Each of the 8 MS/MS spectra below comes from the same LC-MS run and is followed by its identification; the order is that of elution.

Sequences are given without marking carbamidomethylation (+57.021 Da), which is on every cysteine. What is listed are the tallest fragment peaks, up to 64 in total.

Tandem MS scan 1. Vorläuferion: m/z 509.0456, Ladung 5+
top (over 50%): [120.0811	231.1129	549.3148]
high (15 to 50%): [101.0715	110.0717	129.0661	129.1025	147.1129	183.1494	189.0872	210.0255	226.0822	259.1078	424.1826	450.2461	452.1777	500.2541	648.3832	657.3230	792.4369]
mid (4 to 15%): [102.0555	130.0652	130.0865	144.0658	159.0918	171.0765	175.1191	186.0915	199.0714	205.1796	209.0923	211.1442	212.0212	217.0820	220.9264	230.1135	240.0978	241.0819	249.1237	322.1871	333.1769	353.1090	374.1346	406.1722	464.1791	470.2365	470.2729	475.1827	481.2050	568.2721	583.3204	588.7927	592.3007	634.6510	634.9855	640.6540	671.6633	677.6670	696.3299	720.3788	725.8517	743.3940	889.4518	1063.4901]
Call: EFDTQEQLVHHINNDHIHGEK isolated at M+1 [0.90]
Labelled peaks: 101.0715 -> immonium Q | 102.0555 -> a1 | 110.0717 -> immonium H | 120.0811 -> immonium F | 129.1025 -> y1-H2O | 130.0865 -> y1-NH3 | 147.1129 -> y1 | 249.1237 -> a2 | 259.1078 -> b2-H2O | 333.1769 -> y3 | 374.1346 -> b3-H2O | 470.2365 -> y4 | 475.1827 -> b4-H2O | 583.3204 -> y5 | 588.7927 -> y10++ | 640.6540 -> y16+++ | 657.3230 -> y11++ | 720.3788 -> y6 | 725.8517 -> y12++ | 1063.4901 -> y9

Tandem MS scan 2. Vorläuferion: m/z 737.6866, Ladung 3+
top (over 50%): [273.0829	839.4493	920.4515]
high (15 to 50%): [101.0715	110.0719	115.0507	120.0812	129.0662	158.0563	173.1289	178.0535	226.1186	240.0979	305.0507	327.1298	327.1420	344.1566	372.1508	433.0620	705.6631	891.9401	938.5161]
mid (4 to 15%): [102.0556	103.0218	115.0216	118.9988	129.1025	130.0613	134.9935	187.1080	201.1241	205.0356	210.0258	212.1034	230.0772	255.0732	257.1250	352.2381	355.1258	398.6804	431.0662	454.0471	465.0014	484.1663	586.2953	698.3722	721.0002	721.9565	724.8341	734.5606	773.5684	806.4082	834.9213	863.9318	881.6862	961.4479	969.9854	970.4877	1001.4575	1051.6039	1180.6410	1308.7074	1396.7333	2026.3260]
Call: [Carbamyl]-NDVGGGGSESQELVPRPGGNNK [0.99]
Labelled peaks: 101.0715 -> immonium Q | 102.0556 -> immonium E | 115.0507 -> GG internal | 129.1025 -> y1-H2O | 130.0613 -> a1 | 158.0563 -> b1 | 212.1034 -> PGG internal | 255.0732 -> b2-H2O | 273.0829 -> b2 | 344.1566 -> a3 | 355.1258 -> b3-NH3 | 372.1508 -> b3 | 586.2953 -> y6 | 698.3722 -> y13++ | 806.4082 -> y15++ | 834.9213 -> y16++ | 839.4493 -> y8 | 891.9401 -> y18++ | 920.4515 -> y19++ | 938.5161 -> y9 | 969.9854 -> y20++ | 970.4877 -> y20++ 13C | 1051.6039 -> y10 | 1180.6410 -> y11 | 1308.7074 -> y12

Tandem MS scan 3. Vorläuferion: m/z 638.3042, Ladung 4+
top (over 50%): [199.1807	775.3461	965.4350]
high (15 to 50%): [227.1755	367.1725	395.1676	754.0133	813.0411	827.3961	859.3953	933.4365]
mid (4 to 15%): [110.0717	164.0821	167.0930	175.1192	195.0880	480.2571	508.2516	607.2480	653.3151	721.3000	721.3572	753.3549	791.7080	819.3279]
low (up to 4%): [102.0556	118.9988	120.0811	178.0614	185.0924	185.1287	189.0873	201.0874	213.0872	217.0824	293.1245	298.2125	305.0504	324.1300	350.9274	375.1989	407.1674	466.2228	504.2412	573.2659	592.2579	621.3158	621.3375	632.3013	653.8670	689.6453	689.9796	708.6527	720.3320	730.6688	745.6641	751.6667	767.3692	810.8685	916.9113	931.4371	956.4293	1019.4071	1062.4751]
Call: LLAEGHPDPDAELQRM[Oxidation]EQEAER [0.99]
Labelled peaks: 102.0556 -> immonium E | 110.0717 -> immonium H | 167.0930 -> GH-CO internal | 175.1192 -> y1 | 185.0924 -> PD-CO internal | 185.1287 -> LA internal | 195.0880 -> GH internal | 199.1807 -> a2 | 201.0874 -> AE internal | 213.0872 -> PD internal | 227.1755 -> b2 | 298.2125 -> b3 | 324.1300 -> EGH internal | 375.1989 -> y3 | 395.1676 -> AEGH internal | 407.1674 -> GHPD internal | 504.2412 -> y4 | 573.2659 -> y14+++ | 621.3158 -> y10-CH4SO++ | 621.3375 -> b6 | 632.3013 -> y5 | 653.3151 -> y10++ | 689.6453 -> y17+++ | 689.9796 -> y17+++ 13C | 708.6527 -> y18+++ | 721.3572 -> y12-CH4SO++ | 751.6667 -> y19+++ | 753.3549 -> y12++ | 775.3461 -> y20+++ | 810.8685 -> y13++ | 813.0411 -> y21+++ | 827.3961 -> y14-CH4SO++ | 859.3953 -> y14++ | 916.9113 -> y15++ | 933.4365 -> y16-CH4SO++ | 956.4293 -> y16-H2O++ | 965.4350 -> y16++ | 1062.4751 -> y18++

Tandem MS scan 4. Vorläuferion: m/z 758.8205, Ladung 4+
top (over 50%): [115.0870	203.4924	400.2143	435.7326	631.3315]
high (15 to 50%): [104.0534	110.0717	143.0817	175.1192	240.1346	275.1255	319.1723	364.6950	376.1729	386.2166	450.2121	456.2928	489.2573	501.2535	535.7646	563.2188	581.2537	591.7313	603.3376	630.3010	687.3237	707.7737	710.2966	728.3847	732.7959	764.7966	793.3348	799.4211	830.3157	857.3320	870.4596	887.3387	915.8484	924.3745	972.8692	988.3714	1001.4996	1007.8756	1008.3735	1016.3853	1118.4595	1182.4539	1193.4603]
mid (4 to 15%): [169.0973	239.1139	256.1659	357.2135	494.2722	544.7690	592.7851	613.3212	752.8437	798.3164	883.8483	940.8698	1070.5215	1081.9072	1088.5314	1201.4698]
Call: AALTHHPAAMSNGNMNTMGHMM[Oxidation]EMMGSR [0.95]
Labelled peaks: 104.0534 -> immonium M | 110.0717 -> immonium H | 115.0870 -> a2 | 143.0817 -> b2 | 169.0973 -> PA internal | 175.1192 -> y1 | 239.1139 -> TH internal | 240.1346 -> PAA internal | 256.1659 -> b3 | 275.1255 -> HH internal | 319.1723 -> y3 | 357.2135 -> b4 | 364.6950 -> b7++ | 376.1729 -> THH internal | 400.2143 -> b8++ | 435.7326 -> b9++ | 450.2121 -> y4 | 489.2573 -> LTHH internal | 494.2722 -> b5 | 501.2535 -> b10++ | 535.7646 -> b11-H2O++ | 544.7690 -> b11++ | 563.2188 -> y9++ | 581.2537 -> y5 | 591.7313 -> y10++ | 592.7851 -> b12-H2O++ | 603.3376 -> a6 | 613.3212 -> b6-H2O | 630.3010 -> b13++ | 631.3315 -> b6 | 687.3237 -> b14++ | 707.7737 -> y12++ | 710.2966 -> y6 | 728.3847 -> b7 | 732.7959 -> y13-CH4SO++ | 752.8437 -> b15++ | 764.7966 -> y13++ | 793.3348 -> y7-CH4SO | 798.3164 -> y14-CH4SO++ | 799.4211 -> b8 | 830.3157 -> y14++ | 857.3320 -> y7 | 870.4596 -> b9 | 883.8483 -> y16-CH4SO++ | 887.3387 -> y15++ | 915.8484 -> y16++ | 924.3745 -> b26+++ | 940.8698 -> y17-CH4SO++ | 972.8692 -> y17++ | 988.3714 -> y8 | 1001.4996 -> b10 | 1007.8756 -> y18-NH3++ | 1008.3735 -> y18-NH3++ 13C | 1016.3853 -> y18++ | 1070.5215 -> b11-H2O | 1081.9072 -> y19++ | 1088.5314 -> b11 | 1118.4595 -> y10-CH4SO | 1182.4539 -> y10 | 1201.4698 -> y22++

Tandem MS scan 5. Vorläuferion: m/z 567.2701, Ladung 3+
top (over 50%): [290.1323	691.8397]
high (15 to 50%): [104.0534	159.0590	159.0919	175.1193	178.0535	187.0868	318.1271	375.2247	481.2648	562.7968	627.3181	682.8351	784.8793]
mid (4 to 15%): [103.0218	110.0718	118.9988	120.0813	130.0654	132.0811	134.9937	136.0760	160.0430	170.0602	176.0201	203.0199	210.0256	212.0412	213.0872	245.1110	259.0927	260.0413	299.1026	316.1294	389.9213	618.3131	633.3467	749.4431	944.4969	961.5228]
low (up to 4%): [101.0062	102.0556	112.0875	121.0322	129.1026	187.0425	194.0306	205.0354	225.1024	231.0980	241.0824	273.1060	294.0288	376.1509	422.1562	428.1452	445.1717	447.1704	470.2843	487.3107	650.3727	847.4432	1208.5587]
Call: MWEEYPDVYGVRR [0.99]
Labelled peaks: 102.0556 -> immonium E | 104.0534 -> immonium M | 112.0875 -> immonium R-NH3 | 136.0760 -> immonium Y | 159.0919 -> immonium W | 175.1193 -> y1 | 213.0872 -> PD internal | 231.0980 -> EE-CO internal | 241.0824 -> EE-H2O internal | 259.0927 -> EE internal | 290.1323 -> a2 | 316.1294 -> WE internal | 318.1271 -> b2 | 375.2247 -> y6++ | 376.1509 -> YPD internal | 422.1562 -> EEY internal | 445.1717 -> WEE internal | 447.1704 -> b3 | 470.2843 -> y4-NH3 | 481.2648 -> y8++ | 487.3107 -> y4 | 562.7968 -> y9++ | 618.3131 -> y10-H2O++ | 627.3181 -> y10++ | 633.3467 -> y5-NH3 | 650.3727 -> y5 | 682.8351 -> y11-H2O++ | 691.8397 -> y11++ | 749.4431 -> y6 | 784.8793 -> y12++ | 847.4432 -> y7-NH3 | 944.4969 -> y8-NH3 | 961.5228 -> y8

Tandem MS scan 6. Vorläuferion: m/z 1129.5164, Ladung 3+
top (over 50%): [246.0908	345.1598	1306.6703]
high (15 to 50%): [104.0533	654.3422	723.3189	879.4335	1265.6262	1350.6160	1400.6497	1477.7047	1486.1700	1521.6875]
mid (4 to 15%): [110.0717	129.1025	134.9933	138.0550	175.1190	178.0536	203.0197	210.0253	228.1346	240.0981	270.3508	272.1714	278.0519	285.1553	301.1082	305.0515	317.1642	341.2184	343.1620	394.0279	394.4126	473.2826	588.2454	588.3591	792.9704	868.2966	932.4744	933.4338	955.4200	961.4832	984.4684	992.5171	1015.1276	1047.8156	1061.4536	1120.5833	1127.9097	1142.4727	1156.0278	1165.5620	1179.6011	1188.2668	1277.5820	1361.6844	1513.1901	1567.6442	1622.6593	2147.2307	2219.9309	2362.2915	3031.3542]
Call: MNVAGDVFQNGESATHHNPDSWISQSASFPR [0.90]
Labelled peaks: 104.0533 -> immonium M | 110.0717 -> immonium H | 175.1190 -> y1 | 228.1346 -> VAG internal | 246.0908 -> b2 | 272.1714 -> y2 | 285.1553 -> NVA internal | 317.1642 -> a3 | 343.1620 -> VAGD internal | 345.1598 -> b3 | 588.2454 -> b6 | 879.4335 -> y8 | 933.4338 -> y16++ | 955.4200 -> b18++ | 992.5171 -> y9 | 1047.8156 -> y29+++ | 1061.4536 -> b20++ | 1156.0278 -> y21++ | 1265.6262 -> y11 | 1350.6160 -> y24++ | 1477.7047 -> y13 | 1486.1700 -> y27++ | 1513.1901 -> y28-NH3++

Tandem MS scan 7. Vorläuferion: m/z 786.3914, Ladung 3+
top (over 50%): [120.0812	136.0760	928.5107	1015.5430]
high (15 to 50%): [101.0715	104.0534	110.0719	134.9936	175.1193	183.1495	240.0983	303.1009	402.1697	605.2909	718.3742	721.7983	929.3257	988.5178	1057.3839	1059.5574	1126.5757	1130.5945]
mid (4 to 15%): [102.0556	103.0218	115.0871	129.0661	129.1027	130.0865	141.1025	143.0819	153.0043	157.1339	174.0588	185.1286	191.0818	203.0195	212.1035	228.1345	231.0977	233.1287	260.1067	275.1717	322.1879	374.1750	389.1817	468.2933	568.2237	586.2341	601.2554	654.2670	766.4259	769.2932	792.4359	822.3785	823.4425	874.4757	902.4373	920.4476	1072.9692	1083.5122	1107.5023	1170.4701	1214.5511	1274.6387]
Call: ATTQNLGSFYMQSPLLNSEQK [0.90]
Labelled peaks: 101.0715 -> immonium Q | 102.0556 -> immonium E | 104.0534 -> immonium M | 120.0812 -> immonium F | 129.1027 -> y1-H2O | 130.0865 -> y1-NH3 | 136.0760 -> immonium Y | 228.1345 -> NL internal | 260.1067 -> MQ internal | 275.1717 -> y2 | 605.2909 -> y5 | 718.3742 -> y6 | 902.4373 -> b9-H2O | 920.4476 -> b9 | 928.5107 -> y8 | 1015.5430 -> y9 | 1083.5122 -> b10 | 1126.5757 -> y10-NH3 | 1214.5511 -> b11 | 1274.6387 -> y11

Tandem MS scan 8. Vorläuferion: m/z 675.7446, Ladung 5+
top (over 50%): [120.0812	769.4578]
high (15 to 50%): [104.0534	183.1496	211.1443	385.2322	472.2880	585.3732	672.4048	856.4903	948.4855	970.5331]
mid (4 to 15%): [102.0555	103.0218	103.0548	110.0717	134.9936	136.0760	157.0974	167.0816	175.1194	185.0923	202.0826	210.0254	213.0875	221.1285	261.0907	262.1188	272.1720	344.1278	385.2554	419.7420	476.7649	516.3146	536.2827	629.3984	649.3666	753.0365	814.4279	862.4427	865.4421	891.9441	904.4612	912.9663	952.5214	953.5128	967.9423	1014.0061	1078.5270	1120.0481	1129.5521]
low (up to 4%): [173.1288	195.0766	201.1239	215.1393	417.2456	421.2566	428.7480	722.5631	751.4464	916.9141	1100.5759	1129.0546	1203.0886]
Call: IPLPPHLCRPMPAQDTAMETFNSPSLSLPR isolated at M+1 [0.90]
Labelled peaks: 102.0555 -> immonium E | 104.0534 -> immonium M | 110.0717 -> immonium H | 120.0812 -> immonium F | 157.0974 -> SP-CO internal | 167.0816 -> SP-H2O internal | 173.1288 -> SL-CO internal | 175.1194 -> y1 | 183.1496 -> a2 | 185.0923 -> SP internal | 201.1239 -> SL internal | 202.0826 -> NS internal | 211.1443 -> b2 | 261.0907 -> ME internal | 262.1188 -> FN internal | 272.1720 -> y2 | 385.2322 -> y7++ | 385.2554 -> y3 | 419.7420 -> y8-H2O++ | 428.7480 -> y8++ | 472.2880 -> y4 | 476.7649 -> y9-H2O++ | 585.3732 -> y5 | 672.4048 -> y6 | 751.4464 -> y7-H2O | 753.0365 -> b20+++ | 769.4578 -> y7 | 856.4903 -> y8 | 862.4427 -> b15++ | 904.4612 -> b16-NH3++ | 912.9663 -> b16++ | 948.4855 -> b17++ | 952.5214 -> y9-H2O | 953.5128 -> y9-NH3 | 970.5331 -> y9 | 1014.0061 -> b18++ | 1078.5270 -> b19++ | 1100.5759 -> y10-NH3 | 1120.0481 -> b20-H2O++ | 1129.0546 -> b20++ | 1129.5521 -> b20++ 13C

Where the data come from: Taxonomy: Homo sapiens. Conditions of this sample: strain: U2OS; material: cells; method: Q Exactive HF. The protease used was trypsin. Acquired with HCD fragmentation.